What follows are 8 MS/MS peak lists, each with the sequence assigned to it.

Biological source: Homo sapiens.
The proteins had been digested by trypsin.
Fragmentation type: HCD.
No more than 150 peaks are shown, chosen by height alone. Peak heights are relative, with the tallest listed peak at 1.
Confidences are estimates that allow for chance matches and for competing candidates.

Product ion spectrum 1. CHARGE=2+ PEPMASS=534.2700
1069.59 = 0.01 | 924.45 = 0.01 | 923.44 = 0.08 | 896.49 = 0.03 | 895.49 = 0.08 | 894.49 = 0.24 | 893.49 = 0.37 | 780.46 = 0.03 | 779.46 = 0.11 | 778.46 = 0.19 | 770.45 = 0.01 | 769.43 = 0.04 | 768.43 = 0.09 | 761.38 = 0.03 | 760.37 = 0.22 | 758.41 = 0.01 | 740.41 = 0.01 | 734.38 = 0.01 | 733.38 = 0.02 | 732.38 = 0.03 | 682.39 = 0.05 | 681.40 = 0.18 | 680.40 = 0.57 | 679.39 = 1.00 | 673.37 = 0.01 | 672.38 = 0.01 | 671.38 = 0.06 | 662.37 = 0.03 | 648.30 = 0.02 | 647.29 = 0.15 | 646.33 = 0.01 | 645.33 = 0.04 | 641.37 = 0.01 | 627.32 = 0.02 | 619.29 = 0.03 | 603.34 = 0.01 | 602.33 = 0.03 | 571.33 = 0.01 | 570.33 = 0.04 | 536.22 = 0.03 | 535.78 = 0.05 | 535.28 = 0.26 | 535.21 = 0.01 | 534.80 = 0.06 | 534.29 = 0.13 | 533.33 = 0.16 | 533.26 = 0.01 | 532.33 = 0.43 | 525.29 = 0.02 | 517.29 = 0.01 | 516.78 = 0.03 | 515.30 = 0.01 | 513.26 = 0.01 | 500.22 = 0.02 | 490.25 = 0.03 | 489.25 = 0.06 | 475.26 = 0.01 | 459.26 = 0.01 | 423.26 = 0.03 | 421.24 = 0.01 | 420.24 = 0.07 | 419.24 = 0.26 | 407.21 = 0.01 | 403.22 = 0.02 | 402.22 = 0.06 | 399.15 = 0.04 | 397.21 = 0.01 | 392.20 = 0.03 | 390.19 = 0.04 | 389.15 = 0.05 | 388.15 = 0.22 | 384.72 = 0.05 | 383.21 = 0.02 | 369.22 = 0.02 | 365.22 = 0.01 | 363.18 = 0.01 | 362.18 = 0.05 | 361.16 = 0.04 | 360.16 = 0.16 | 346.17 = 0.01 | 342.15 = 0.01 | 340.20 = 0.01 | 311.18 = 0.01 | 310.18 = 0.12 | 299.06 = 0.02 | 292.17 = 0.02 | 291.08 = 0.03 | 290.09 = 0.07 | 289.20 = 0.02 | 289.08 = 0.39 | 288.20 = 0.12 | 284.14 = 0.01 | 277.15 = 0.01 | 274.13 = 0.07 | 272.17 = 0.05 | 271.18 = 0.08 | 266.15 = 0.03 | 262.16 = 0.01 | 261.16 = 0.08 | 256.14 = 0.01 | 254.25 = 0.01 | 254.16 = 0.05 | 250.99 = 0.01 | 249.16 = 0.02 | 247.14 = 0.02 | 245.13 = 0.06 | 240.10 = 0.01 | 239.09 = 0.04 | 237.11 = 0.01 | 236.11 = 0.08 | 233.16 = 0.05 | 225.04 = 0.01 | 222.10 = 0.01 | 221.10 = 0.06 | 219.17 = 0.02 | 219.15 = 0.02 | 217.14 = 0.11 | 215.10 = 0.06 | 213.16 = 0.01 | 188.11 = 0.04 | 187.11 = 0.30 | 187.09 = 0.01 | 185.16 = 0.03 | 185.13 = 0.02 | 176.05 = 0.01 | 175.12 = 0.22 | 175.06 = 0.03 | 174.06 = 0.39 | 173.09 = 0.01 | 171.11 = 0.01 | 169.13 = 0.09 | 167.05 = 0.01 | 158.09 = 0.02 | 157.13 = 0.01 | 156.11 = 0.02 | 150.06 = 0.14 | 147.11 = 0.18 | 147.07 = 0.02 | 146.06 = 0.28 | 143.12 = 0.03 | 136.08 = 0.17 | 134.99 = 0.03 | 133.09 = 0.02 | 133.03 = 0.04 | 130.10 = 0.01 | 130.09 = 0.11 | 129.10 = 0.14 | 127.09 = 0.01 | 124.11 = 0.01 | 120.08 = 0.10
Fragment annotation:
mz,ion
120.08,immonium F
158.09,y1-NH3+
175.12,y1+
271.18,y2-NH3+
288.20,y2+
289.20,y2+ M+1
340.20,y5++
392.20,int. FLM
402.22,y3-NH3+
403.22,y3-NH3+ M+1
419.24,y3+
420.24,y3+ M+1
475.26,int. DVFL
515.30,y4-NH3+
532.33,y4+
533.33,y4+ M+1
662.37,y5-NH3+
679.39,y5+
680.40,y5+ M+1
681.40,y5+ M+2
682.39,y5+ M+3
778.46,y6+
779.46,y6+ M+1
780.46,y6+ M+2
893.49,y7+
894.49,y7+ M+1
895.49,y7+ M+2
896.49,y7+ M+3
Likeliest peptide: [+43.0058]-MDVFLMIR
Probability correct: 99%
Modified residues: carbamylation on the N-terminus
Measured neutral mass: 1066.525 Da

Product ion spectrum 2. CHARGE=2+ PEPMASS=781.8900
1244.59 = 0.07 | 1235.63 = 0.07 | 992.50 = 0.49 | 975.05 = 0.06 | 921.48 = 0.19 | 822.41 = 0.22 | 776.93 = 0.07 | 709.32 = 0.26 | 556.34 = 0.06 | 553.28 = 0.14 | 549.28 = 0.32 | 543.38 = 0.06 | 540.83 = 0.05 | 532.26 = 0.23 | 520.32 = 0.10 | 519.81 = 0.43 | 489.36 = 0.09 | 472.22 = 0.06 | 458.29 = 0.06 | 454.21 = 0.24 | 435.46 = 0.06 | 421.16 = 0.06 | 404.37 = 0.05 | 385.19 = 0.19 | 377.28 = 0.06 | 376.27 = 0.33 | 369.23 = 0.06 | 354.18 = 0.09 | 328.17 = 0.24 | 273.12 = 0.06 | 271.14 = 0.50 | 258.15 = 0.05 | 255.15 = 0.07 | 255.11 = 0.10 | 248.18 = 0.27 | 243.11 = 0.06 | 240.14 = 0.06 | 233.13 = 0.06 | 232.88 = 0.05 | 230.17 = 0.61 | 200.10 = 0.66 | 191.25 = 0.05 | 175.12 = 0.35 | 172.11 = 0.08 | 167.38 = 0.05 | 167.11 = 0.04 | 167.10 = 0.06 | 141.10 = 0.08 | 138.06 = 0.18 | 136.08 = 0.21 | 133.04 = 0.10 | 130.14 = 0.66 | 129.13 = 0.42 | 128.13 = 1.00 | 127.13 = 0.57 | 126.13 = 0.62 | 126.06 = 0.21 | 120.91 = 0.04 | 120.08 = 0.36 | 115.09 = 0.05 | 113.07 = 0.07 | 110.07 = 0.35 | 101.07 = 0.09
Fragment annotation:
mz,ion
133.04,immonium C(cam)
136.08,immonium Y
172.11,a2+
175.12,y1+
200.10,b2+
240.14,int. SVA-H2O
258.15,int. SVA
271.14,b3+
273.12,int. AGGS
328.17,b4+
385.19,b5+
454.21,b6-H2O+
472.22,b6+
532.26,y4-NH3+
549.28,y4+
553.28,b7-H2O+
709.32,y5+
822.41,y6+
921.48,y7+
992.50,y8+
1235.63,y11+
Likeliest peptide: [+43.0058]-GVAGGSVAVLC[+57.0215]PYNR
Probability correct: 99%
Modified residues: carbamylation on the N-terminus and carbamidomethylation on C11
Measured neutral mass: 1561.765 Da

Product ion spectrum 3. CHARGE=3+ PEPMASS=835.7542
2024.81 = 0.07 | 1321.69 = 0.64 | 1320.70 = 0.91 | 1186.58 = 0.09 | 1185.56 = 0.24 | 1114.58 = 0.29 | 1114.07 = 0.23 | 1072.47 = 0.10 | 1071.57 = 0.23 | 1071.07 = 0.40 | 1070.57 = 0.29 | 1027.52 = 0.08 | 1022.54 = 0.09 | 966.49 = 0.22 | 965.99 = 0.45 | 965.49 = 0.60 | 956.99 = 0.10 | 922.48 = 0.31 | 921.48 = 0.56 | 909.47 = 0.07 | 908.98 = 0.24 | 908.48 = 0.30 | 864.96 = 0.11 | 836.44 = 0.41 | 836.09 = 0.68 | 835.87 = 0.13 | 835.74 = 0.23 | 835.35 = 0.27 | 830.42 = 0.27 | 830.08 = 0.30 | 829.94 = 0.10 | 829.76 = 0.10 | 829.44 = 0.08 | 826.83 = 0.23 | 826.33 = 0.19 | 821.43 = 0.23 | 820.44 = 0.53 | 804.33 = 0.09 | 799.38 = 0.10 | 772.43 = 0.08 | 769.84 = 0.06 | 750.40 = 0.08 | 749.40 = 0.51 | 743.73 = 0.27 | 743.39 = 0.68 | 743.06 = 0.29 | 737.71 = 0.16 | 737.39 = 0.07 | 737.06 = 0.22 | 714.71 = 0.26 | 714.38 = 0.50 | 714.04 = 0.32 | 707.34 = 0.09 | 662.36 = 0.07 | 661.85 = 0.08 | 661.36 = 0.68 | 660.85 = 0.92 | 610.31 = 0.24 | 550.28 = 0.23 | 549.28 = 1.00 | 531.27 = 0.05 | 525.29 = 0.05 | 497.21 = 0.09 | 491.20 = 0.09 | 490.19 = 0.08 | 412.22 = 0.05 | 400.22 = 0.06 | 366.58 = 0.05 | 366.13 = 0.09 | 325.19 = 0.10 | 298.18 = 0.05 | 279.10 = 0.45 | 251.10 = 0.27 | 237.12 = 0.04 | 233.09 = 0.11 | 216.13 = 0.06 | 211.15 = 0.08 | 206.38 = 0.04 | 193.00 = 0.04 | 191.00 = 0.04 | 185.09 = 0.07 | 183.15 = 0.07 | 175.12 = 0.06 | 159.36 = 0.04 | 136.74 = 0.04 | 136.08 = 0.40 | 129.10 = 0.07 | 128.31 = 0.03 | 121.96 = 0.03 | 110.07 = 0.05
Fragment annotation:
mz,ion
110.07,immonium H
136.08,immonium Y
175.12,y1+
183.15,int. PI-CO
185.09,int. SP
211.15,int. PI
216.13,int. SK
251.10,a2+
279.10,b2+
298.18,int. SPI
325.19,int. PIN
366.13,b3+
400.22,int. PSSK
412.22,int. SPIN
525.29,y10++
549.28,y5+
550.28,y5+ M+1
660.85,y13++
661.36,y13++ M+1
661.85,y13++ M+2
743.06,y22+++
743.39,y22+++ M+1
743.73,y22+++ M+2
749.40,y7+
750.40,y7+ M+1
820.44,y8+
829.44,y16++
829.76,p-H2O+++
829.94,y16++ M+1
830.08,p-NH3+++
830.42,p-NH3+++ M+1
864.96,y17++
908.48,y18++
908.98,y18++ M+1
921.48,y9+
922.48,y9+ M+1
956.99,y19-NH3++
965.49,y19++
965.99,y19++ M+1
966.49,y19++ M+2
1027.52,b20++
1070.57,y21++
1071.07,y21++ M+1
1071.57,y21++ M+2
1072.47,b10+
1114.07,y22++
1114.58,y22++ M+1
1185.56,b11+
1320.70,y13+
Likeliest peptide: YDSPINSASHIPSSKTASLPGYGR
Probability correct: 99%
Modified residues: none
Measured neutral mass: 2504.241 Da

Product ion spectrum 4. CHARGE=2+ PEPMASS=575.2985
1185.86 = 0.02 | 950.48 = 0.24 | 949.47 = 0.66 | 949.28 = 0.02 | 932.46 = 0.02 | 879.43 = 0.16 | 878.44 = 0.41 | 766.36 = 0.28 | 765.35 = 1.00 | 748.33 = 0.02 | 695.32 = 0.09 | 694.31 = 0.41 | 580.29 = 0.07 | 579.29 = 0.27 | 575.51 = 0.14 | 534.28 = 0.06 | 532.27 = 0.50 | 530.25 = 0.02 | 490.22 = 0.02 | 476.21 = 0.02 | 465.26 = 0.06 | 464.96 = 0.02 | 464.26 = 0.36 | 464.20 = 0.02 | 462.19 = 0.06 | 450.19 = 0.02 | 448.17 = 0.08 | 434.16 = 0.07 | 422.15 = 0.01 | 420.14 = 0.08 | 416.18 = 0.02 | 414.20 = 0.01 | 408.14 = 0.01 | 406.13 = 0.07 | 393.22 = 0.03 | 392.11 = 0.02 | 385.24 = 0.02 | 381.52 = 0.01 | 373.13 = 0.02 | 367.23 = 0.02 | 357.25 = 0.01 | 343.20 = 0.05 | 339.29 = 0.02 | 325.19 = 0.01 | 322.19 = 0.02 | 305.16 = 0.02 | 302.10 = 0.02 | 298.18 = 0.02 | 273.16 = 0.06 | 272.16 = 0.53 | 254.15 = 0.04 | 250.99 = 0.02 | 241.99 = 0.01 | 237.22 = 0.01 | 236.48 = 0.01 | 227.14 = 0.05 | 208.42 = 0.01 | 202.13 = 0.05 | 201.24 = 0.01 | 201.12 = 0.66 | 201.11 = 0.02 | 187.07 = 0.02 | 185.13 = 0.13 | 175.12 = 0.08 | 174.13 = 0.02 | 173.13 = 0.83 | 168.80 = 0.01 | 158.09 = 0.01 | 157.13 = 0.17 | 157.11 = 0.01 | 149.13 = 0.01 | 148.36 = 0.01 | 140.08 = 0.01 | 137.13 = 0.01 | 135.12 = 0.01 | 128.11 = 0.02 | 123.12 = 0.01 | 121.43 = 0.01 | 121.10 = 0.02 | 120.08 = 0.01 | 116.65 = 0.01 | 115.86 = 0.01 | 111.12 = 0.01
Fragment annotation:
mz,ion
120.08,immonium F
157.13,int. LA-CO
158.09,y1-NH3+
173.13,a2+
174.13,a2+ M+1
175.12,y1+
185.13,int. LA
187.07,int. AD
201.12,b2+
202.13,b2+ M+1
254.15,b3-H2O+
272.16,b3+
273.16,b3+ M+1
302.10,int. ADD
305.16,y2-NH3+
322.19,y2+
357.25,a4+
367.23,b4-H2O+
373.13,int. ADDA
385.24,b4+
393.22,y3+
464.26,y4+
465.26,y4+ M+1
579.29,y5+
580.29,y5+ M+1
694.31,y6+
695.32,y6+ M+1
748.33,y7-NH3+
765.35,y7+
766.36,y7+ M+1
878.44,y8+
879.43,y8+ M+1
949.47,y9+
950.48,y9+ M+1
Likeliest peptide: SLALADDAAFR
Probability correct: 99%
Modified residues: none
Measured neutral mass: 1148.582 Da

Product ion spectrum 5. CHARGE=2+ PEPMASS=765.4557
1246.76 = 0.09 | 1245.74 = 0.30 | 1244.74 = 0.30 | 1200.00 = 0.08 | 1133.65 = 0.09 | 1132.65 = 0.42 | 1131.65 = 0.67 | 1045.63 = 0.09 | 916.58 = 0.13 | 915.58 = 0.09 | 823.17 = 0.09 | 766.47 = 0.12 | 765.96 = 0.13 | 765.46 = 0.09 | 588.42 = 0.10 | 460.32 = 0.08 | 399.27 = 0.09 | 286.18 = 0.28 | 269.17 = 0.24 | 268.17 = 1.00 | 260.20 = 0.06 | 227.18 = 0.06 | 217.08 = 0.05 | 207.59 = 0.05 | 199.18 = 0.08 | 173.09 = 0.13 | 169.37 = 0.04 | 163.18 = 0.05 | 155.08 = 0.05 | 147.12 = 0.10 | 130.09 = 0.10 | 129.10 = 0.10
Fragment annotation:
mz,ion
129.10,y1-H2O+
130.09,y1-NH3+
147.12,y1+
155.08,b2-H2O+
173.09,b2+
199.18,int. II-CO
217.08,int. SE
227.18,int. II
260.20,y2+
268.17,b3-H2O+
269.17,b3-H2O+ M+1
286.18,b3+
399.27,b4+
460.32,y4+
588.42,y5+
765.46,p++
765.96,p++ M+1
766.47,p++ M+2
915.58,y8+
1131.65,y10+
1132.65,y10+ M+1
1133.65,y10+ M+2
1244.74,y11+
1245.74,y11+ M+1
Likeliest peptide: ATIISEQQAKSLLK
Probability correct: 99%
Modified residues: none
Measured neutral mass: 1528.897 Da

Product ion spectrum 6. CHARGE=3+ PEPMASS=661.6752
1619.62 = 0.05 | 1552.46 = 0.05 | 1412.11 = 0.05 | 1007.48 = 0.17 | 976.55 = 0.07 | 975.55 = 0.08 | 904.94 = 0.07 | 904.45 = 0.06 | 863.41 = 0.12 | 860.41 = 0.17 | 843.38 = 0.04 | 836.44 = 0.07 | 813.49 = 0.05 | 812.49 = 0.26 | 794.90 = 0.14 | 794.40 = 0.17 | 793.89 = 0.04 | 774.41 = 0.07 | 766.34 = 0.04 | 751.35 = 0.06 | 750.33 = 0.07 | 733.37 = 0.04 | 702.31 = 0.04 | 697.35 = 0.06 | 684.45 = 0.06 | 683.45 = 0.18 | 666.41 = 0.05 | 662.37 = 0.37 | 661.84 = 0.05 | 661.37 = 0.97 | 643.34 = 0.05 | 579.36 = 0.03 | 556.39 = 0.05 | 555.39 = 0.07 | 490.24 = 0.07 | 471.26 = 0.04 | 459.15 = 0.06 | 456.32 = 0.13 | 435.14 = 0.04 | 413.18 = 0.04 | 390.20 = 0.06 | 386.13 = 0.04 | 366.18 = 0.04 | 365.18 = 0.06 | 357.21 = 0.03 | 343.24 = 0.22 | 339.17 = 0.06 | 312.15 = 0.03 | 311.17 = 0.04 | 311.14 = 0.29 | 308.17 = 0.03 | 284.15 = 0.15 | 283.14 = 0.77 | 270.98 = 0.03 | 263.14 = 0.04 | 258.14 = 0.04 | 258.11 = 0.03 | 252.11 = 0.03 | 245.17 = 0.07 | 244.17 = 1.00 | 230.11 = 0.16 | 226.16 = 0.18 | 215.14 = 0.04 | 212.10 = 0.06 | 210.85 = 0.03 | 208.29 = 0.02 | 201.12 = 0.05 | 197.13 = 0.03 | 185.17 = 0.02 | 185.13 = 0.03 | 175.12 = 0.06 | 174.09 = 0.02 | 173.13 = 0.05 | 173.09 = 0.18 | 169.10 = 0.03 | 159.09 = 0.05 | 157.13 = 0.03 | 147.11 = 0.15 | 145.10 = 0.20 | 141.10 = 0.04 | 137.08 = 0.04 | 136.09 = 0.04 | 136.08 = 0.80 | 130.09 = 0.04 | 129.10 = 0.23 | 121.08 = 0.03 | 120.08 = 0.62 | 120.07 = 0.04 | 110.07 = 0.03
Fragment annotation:
mz,ion
110.07,immonium H
120.08,immonium F
121.08,immonium F M+1
129.10,y1-H2O+
130.09,y1-NH3+
136.08,immonium Y
137.08,immonium Y M+1
147.11,y1+
197.13,int. VP
226.16,y2-H2O+
230.11,int. EQ-CO
244.17,y2+
245.17,y2+ M+1
252.11,int. HN
258.11,int. EQ
263.14,int. YV
283.14,a2+
284.15,a2+ M+1
308.17,int. VAH
311.14,b2+
312.15,b2+ M+1
343.24,y3+
456.32,y4+
555.39,y5+
556.39,y5+ M+1
666.41,y6-NH3+
683.45,y6+
684.45,y6+ M+1
812.49,y7+
813.49,y7+ M+1
836.44,y14++
843.38,b7-NH3+
860.41,b7+
975.55,y8+
976.55,y8+ M+1
1007.48,b8+
Likeliest peptide: FYVAHNQFYEQVLVPK picked at isotope +1
Probability correct: 90%
Modified residues: none
Measured neutral mass: 1982.004 Da (M+1 peak)

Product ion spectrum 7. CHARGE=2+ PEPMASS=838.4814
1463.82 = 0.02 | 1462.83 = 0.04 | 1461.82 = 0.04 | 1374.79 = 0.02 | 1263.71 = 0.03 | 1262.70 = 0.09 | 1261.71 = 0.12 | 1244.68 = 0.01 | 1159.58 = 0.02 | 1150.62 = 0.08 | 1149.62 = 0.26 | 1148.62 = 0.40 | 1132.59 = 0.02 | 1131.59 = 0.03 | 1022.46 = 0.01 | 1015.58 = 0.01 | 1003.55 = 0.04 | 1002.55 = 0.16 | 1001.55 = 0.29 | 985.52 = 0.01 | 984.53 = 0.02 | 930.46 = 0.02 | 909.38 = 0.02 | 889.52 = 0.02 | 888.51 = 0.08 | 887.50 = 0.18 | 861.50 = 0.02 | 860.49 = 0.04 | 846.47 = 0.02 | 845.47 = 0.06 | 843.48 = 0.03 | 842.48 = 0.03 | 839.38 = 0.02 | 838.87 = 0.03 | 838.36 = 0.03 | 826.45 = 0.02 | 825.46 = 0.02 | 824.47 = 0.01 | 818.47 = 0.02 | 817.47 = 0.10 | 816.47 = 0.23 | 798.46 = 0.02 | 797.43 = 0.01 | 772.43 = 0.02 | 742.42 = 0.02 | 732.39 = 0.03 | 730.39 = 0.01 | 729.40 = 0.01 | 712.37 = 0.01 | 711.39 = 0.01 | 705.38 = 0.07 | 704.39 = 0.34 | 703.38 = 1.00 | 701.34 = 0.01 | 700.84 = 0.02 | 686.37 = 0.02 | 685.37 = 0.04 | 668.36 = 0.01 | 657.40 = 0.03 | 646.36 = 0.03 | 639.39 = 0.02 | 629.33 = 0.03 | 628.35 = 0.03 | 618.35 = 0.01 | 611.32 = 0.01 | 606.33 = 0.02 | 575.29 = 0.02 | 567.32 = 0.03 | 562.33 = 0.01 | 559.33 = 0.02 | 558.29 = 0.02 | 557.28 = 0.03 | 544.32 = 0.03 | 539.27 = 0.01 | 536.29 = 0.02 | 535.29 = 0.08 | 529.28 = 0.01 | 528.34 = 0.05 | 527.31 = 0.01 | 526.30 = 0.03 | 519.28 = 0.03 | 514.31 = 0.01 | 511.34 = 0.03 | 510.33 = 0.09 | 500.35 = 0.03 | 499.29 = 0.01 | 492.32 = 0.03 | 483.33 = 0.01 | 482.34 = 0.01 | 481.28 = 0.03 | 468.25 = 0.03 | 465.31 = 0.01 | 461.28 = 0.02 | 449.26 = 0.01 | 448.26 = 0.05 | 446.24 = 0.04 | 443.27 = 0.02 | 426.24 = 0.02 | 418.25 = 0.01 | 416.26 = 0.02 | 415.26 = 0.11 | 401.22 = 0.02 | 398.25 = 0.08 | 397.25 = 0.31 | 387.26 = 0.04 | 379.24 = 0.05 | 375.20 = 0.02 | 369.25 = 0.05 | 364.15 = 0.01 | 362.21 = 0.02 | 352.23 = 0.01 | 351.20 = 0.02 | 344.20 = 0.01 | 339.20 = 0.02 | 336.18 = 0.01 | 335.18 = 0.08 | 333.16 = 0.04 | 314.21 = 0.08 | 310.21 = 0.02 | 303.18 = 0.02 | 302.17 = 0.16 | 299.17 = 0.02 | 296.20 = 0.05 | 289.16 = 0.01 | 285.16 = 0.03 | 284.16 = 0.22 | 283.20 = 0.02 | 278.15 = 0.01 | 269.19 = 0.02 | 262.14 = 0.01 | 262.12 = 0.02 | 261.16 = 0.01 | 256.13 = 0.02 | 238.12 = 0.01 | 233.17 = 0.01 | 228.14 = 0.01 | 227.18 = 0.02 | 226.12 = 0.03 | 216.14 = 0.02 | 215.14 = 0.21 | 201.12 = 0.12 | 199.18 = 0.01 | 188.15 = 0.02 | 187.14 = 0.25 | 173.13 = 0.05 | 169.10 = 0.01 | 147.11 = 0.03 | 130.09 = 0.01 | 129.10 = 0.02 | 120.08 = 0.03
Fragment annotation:
mz,ion
120.08,immonium F
129.10,y1-H2O+
130.09,y1-NH3+
147.11,y1+
169.10,int. PA
173.13,int. IS-CO
187.14,a2+
188.15,a2+ M+1
199.18,int. LL-CO
201.12,int. IS
215.14,b2+
216.14,b2+ M+1
227.18,int. LL
233.17,int. LF-CO
238.12,int. PAS-H2O
256.13,int. PAS
261.16,int. LF
262.12,int. FN
278.15,y2+
284.16,b3-H2O+
285.16,b3-H2O+ M+1
296.20,int. ISL-H2O
299.17,int. NAI
302.17,b3+
303.18,b3+ M+1
314.21,int. ISL
333.16,int. FNA
335.18,y3+
336.18,y3+ M+1
375.20,int. LFN
387.26,a4+
397.25,b4-H2O+
398.25,b4-H2O+ M+1
415.26,b4+
416.26,b4+ M+1
426.24,int. PASLG
446.24,int. LFNA
448.26,y4+
449.26,y4+ M+1
461.28,int. SLLF
500.35,a5+
510.33,b5-H2O+
511.34,b5-H2O+ M+1
528.34,b5+
535.29,y5+
536.29,y5+ M+1
557.28,int. PASLGM
606.33,y6+
657.40,b6-H2O+
685.37,y7-H2O+
686.37,y7-H2O+ M+1
703.38,y7+
704.39,y7+ M+1
705.38,y7+ M+2
772.43,b7-NH3+
798.46,y8-H2O+
816.47,y8+
817.47,y8+ M+1
818.47,y8+ M+2
842.48,b8-H2O+
843.48,b8-H2O+ M+1
860.49,b8+
861.50,b8+ M+1
887.50,y9+
888.51,y9+ M+1
889.52,y9+ M+2
984.53,y10-NH3+
1001.55,y10+
1002.55,y10+ M+1
1003.55,y10+ M+2
1131.59,y11-NH3+
1132.59,y11-NH3+ M+1
1148.62,y11+
1149.62,y11+ M+1
1150.62,y11+ M+2
1244.68,y12-NH3+
1261.71,y12+
1262.70,y12+ M+1
1263.71,y12+ M+2
1374.79,y13+
1461.82,y14+
1462.83,y14+ M+1
1463.82,y14+ M+2
Likeliest peptide: TISLLFNAIPASLGMK
Probability correct: 99%
Modified residues: none
Measured neutral mass: 1674.948 Da

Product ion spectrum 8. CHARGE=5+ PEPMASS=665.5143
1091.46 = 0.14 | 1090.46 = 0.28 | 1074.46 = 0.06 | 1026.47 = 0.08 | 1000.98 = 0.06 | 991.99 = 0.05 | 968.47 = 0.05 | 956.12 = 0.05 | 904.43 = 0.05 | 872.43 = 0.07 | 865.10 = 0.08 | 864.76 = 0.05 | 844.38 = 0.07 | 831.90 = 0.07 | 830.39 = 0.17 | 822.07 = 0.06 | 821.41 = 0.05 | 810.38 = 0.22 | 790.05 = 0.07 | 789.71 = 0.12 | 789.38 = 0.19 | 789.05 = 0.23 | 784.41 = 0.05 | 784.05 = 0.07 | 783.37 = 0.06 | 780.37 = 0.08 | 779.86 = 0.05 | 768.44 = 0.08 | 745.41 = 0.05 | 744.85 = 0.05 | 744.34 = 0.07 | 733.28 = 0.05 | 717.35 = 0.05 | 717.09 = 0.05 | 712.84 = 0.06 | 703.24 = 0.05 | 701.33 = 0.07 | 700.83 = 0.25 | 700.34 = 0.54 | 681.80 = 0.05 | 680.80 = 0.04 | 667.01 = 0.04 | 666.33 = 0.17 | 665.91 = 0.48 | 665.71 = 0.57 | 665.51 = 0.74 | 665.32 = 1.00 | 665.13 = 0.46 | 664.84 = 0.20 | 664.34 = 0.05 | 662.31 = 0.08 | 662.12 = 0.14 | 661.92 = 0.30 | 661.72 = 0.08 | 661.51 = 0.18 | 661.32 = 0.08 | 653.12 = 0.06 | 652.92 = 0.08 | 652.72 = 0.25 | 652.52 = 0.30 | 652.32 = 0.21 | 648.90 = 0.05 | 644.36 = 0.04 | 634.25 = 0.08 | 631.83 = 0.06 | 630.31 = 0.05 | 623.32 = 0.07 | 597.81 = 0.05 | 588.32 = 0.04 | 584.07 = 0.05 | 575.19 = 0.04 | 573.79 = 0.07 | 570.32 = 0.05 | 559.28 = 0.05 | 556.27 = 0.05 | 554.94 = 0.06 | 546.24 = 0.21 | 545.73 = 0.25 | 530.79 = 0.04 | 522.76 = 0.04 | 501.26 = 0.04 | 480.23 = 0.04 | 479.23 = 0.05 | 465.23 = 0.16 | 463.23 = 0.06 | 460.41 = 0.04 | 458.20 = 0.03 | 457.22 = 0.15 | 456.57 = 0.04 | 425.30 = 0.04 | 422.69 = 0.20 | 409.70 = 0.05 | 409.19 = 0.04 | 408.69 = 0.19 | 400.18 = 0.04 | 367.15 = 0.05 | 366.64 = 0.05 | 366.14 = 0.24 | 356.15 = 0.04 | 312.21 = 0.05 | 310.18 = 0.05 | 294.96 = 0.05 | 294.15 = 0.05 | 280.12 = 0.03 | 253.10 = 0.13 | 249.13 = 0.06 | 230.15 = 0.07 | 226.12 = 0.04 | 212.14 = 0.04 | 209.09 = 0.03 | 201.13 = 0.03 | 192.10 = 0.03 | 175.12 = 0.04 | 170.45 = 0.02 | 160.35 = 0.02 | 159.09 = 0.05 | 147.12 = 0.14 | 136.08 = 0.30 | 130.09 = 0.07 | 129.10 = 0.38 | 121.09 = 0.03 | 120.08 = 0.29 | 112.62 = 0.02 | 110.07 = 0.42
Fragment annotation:
mz,ion
110.07,immonium H
120.08,immonium F
121.09,immonium F M+1
129.10,y1-H2O+
130.09,y1-NH3+
136.08,immonium Y
147.12,y1+
230.15,y2-CH4SO+
294.15,y2+
356.15,int. PEE
457.22,y3+
545.73,y8++
546.24,y8++ M+1
652.72,p-CH4SO^5
652.92,p-CH4SO^5 M+1
653.12,p-CH4SO^5 M+2
661.92,p-H2O^5
662.12,p-NH3^5
662.31,p-NH3^5 M+1
733.28,b7+
744.34,y11++
779.86,y12++
780.37,y12++ M+1
789.05,y19+++
789.38,y19+++ M+1
789.71,y19+++ M+2
790.05,y19+++ M+3
830.39,y13++
1090.46,y8+
1091.46,y8+ M+1
Likeliest peptide: MADKDGDLIATKEEFTAFLHPEEYDYM[+15.9949]K
Probability correct: 90%
Modified residues: oxidation on M27
Measured neutral mass: 3322.535 Da